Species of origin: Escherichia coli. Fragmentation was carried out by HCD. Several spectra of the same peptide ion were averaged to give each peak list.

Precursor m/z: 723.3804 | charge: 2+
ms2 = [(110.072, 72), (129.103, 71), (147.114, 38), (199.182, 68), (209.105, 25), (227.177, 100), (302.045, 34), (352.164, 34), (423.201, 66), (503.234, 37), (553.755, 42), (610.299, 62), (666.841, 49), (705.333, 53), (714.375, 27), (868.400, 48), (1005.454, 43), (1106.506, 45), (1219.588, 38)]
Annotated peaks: y1 +K at 147.114, y6 at 705.333, y7 +Y at 868.400, y8 +H at 1005.454, y8²⁺ at 503.234, y9 +T at 1106.506, y9²⁺ at 553.755, y10 +L at 1219.588, y10²⁺ at 610.299, y11²⁺ +L at 666.841, b2 +IL at 227.177, y1-H2O at 129.103, a2 at 199.182, p-H2O²⁺ at 714.375, imm(H) at 110.072
Best match: ILLTHYHNSGYK [0.99]
Modified residues: none
Monoisotopic mass: 1444.7463 Da
Bonds covered: 7 of 11
Order not shown by the fragments: H7-Y11